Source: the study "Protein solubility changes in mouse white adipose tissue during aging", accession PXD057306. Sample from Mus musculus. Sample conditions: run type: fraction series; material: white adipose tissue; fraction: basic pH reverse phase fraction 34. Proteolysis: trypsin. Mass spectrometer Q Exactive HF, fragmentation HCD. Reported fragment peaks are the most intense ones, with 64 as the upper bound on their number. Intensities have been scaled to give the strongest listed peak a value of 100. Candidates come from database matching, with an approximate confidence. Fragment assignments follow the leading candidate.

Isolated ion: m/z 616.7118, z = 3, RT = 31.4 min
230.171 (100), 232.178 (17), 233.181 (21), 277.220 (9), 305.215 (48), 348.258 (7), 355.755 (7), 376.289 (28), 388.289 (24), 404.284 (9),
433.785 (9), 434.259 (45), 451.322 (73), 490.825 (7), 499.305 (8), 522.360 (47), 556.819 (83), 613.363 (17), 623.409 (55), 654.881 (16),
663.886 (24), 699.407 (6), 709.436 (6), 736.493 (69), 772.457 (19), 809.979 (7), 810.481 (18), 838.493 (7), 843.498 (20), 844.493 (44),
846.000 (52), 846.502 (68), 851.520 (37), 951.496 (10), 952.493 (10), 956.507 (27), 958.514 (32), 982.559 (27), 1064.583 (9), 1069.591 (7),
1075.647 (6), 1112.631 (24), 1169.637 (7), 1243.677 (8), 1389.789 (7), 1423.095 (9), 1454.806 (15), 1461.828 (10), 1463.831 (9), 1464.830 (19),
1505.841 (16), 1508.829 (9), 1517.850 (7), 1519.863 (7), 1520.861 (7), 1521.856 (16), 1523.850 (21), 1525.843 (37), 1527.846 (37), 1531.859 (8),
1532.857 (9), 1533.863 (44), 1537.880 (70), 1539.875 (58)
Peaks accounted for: 305.215: tag ion; 433.785: b2++; 434.259: b1+; 451.322: y1+; 499.305: b3++; 522.360: y2+; 556.819: b4++; 613.363: b5++; 623.409: y3+; 654.881: b6-H2O++; 663.886: b6++; 699.407: b7++; 736.493: y4+; 851.520: y5+; 982.559: y6+; 1112.631: b4+
ID: [TMTpro]-EK[TMTpro]MDLTAK[TMTpro] [near certain, 99%]
Elemental formula: C63[13C]21H145N13[15N]6O23S
Precursor mass error: +6.9 ppm
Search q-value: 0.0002
Organism: Mus musculus